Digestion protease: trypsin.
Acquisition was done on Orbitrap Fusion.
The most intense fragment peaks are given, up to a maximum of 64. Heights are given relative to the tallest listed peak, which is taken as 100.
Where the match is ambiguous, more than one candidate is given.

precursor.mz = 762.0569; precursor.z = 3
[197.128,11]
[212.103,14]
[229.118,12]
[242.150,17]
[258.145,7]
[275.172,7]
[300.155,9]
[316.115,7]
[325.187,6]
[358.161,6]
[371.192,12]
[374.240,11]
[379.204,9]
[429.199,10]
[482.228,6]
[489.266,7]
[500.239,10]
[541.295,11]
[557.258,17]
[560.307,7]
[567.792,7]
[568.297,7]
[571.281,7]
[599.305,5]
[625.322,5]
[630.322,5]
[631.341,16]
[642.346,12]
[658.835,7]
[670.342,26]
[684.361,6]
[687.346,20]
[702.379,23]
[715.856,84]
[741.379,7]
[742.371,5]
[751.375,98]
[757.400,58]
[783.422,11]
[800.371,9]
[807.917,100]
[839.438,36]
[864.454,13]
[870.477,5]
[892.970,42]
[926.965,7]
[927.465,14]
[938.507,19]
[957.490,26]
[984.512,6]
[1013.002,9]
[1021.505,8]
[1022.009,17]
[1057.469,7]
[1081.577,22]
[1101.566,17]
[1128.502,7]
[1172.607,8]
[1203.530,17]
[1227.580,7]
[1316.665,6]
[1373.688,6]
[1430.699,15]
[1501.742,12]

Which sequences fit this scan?
AAVEEGIIAGGGSAYVHAAADVQK
How sure: 0.99

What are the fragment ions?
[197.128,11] [?]
[212.103,14] [?]
[229.118,12] [internal VE]
[242.150,17] [b3]
[258.145,7] [y2-NH3]
[275.172,7] [y2]
[300.155,9] [internal AVE]
[316.115,7] [internal EEG]
[325.187,6] [?]
[358.161,6] [internal VEE]
[371.192,12] [b4]
[374.240,11] [y3]
[379.204,9] [?]
[429.199,10] [internal AVEE]
[482.228,6] [b5-H2O]
[489.266,7] [y4]
[500.239,10] [b5]
[541.295,11] [?]
[557.258,17] [b6]
[560.307,7] [y5]
[567.792,7] [?]
[568.297,7] [?]
[571.281,7] [?]
[599.305,5] [?]
[625.322,5] [?]
[630.322,5] [y12 2+]
[631.341,16] [y6]
[642.346,12] [a7]
[658.835,7] [y13 2+]
[670.342,26] [b7]
[684.361,6] [?]
[687.346,20] [y14 2+]
[702.379,23] [y7]
[715.856,84] [y15 2+]
[741.379,7] [?]
[742.371,5] [y16-H2O 2+]
[751.375,98] [y16 2+]
[757.400,58] [?]
[783.422,11] [b8]
[800.371,9] [?]
[807.917,100] [y17 2+]
[839.438,36] [y8]
[864.454,13] [y18 2+]
[870.477,5] [?]
[892.970,42] [y19 2+]
[926.965,7] [?]
[927.465,14] [?]
[938.507,19] [y9]
[957.490,26] [y20 2+]
[984.512,6] [?]
[1013.002,9] [y21-H2O 2+]
[1021.505,8] [?]
[1022.009,17] [y21 2+]
[1057.469,7] [?]
[1081.577,22] [?]
[1101.566,17] [y10]
[1128.502,7] [?]
[1172.607,8] [y11]
[1203.530,17] [?]
[1227.580,7] [?]
[1316.665,6] [y13]
[1373.688,6] [y14]
[1430.699,15] [y15]
[1501.742,12] [y16]

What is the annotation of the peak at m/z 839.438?
m/z: 839.438 | Ion: y8 | Description: the last 8 residues (HAAADVQK), charge 1+

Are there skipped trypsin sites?
Zero missed sites.

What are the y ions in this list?
y2, y3, y4, y5, y6, y7, y8, y9, y10, y11, y12, y13, y14, y15, y16, y17, y18, y19, y20 and y21.

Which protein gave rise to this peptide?
Chaperonin GroEL (groL, A0A3E2VRF1, Enterocloster citroniae), residues 403 to 426; number of other genes with the same peptide: 1.